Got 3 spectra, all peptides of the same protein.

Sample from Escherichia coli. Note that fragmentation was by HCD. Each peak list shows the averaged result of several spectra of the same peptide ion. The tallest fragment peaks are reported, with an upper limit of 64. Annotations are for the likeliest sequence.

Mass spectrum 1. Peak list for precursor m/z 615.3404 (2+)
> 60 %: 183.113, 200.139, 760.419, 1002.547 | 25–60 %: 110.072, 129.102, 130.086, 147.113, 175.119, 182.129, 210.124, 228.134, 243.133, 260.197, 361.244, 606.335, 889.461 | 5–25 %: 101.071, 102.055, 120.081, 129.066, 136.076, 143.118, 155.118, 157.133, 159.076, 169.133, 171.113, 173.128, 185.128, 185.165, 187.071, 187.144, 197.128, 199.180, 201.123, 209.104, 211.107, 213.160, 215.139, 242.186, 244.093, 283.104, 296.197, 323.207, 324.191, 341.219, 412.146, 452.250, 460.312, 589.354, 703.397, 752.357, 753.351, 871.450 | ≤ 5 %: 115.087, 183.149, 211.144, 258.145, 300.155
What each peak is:
147.113 y1 +K
260.197 y2 +L
361.244 y3 +T
460.312 y4 +V
589.354 y5 +E
703.397 y6 +N
760.419 y7 +G
889.461 y8 +E
1002.547 y9 +L
228.134 b2 +QV
341.219 b3 +L
129.102 y1-H2O
130.086 y1-NH3
242.186 y2-H2O
871.450 y8-H2O
210.124 b2-H2O
211.107 b2-NH3
323.207 b3-H2O
324.191 b3-NH3
452.250 b4-H2O
752.357 b7-H2O
101.071 a1
200.139 a2
606.335 precursor-H2O++
159.076 int(EG-CO)
173.128 int(VT-CO)
183.113 int(VT-H2O)
185.165 int(VL-CO)
187.071 int(EG)
187.144 int(TL-CO)
197.128 int(TL-H2O)
201.123 int(VT)
213.160 int(VL)
215.139 int(TL)
243.133 int(LE)
244.093 int(NE)
300.155 int(LEG)
102.055 imm(E)
753.351 b7-H2O 13C
Putative peptide: QVLEGNEVTLK 99%

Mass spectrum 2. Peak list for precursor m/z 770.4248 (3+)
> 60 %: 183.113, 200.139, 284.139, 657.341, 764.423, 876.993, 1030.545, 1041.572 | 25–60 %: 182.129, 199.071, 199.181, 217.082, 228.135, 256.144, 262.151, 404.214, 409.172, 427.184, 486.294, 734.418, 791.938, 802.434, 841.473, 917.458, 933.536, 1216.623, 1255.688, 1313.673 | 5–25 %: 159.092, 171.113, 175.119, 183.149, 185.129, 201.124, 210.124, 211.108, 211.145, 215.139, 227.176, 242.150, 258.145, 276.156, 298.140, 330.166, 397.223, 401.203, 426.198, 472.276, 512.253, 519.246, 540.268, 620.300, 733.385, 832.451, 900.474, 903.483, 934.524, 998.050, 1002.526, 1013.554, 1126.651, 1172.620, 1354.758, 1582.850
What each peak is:
276.156 y2 +EK
486.294 y4 +PL
900.474 y7 +REE
1013.554 y8 +L
1126.651 y9 +L
1255.688 y10 +E
1354.758 y11 +V
734.418 y12++ +L
1582.850 y13 +D
791.938 y13++
841.473 y14++ +V
876.993 y15++ +A
933.536 y16++ +L
998.050 y17++ +E
1041.572 y18++ +S
228.135 b2 +QV
258.145 y2-H2O
832.451 y14-H2O++
210.124 b2-H2O
211.108 b2-NH3
298.140 b3-NH3
426.198 b4-H2O
427.184 b4-NH3
540.268 b5-NH3
903.483 b16-H2O++
200.139 a2
764.423 precursor-H2O+++
171.113 int(AV)
183.149 int(PL-CO)
185.129 int(LA)
199.071 int(SE-H2O)
199.181 int(LL-CO)
211.145 int(PL)
217.082 int(SE)
227.176 int(LL)
330.166 int(SEL)
401.203 int(SELA)
512.253 int(REEP)
Putative peptide: QVSELAVDLVELLREEPLEK 99%

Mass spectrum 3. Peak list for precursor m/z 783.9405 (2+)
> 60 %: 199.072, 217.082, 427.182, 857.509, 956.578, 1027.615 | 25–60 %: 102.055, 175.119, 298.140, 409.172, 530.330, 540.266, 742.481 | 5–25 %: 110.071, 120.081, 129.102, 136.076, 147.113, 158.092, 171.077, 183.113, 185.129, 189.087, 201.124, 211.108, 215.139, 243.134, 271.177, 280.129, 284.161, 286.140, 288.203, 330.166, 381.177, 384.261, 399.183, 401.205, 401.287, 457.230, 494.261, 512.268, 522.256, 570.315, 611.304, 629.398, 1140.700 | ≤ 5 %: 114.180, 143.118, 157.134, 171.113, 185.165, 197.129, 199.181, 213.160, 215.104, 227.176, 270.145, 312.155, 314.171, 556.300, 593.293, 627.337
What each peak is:
175.119 y1 +R
288.203 y2 +L
401.287 y3 +L
530.330 y4 +E
629.398 y5 +V
742.481 y6 +L
857.509 y7 +D
956.578 y8 +V
1027.615 y9 +A
1140.700 y10 +L
211.108 b2 +Q(-17.03)V
298.140 b3 +S
427.182 b4 +E
540.266 b5 +L
611.304 b6 +A
158.092 y1-NH3
271.177 y2-NH3
384.261 y3-NH3
280.129 b3-H2O
409.172 b4-H2O
522.256 b5-H2O
593.293 b6-H2O
183.113 a2
270.145 a3
399.183 a4
512.268 a5
143.118 int(AV-CO)
157.134 int(LA-CO)
171.113 int(AV)
185.129 int(LA)
185.165 int(LV-CO)
189.087 int(SE-CO)
199.072 int(SE-H2O)
199.181 int(LL-CO)
213.160 int(LV)
215.104 int(VD)
215.139 int(EL-CO)
217.082 int(SE)
227.176 int(LL)
243.134 int(EL)
286.140 int(AVD)
312.155 int(SEL-H2O)
314.171 int(ELA)
330.166 int(SEL)
401.205 int(SELA)
457.230 int(DLVE)
102.055 imm(E)
Putative peptide: Q(-17.03)VSELAVDLVELLR 99%

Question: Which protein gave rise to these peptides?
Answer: Glycolate oxidase iron-sulfur subunit (glcF, P52074).

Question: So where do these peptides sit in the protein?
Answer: QVLEGNEVTLK (57-67), QVSELAVDLVELLR (274-287), QVSELAVDLVELLREEPLEK (274-293).

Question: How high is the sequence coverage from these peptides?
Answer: A total of 31 of 407 residues (8%).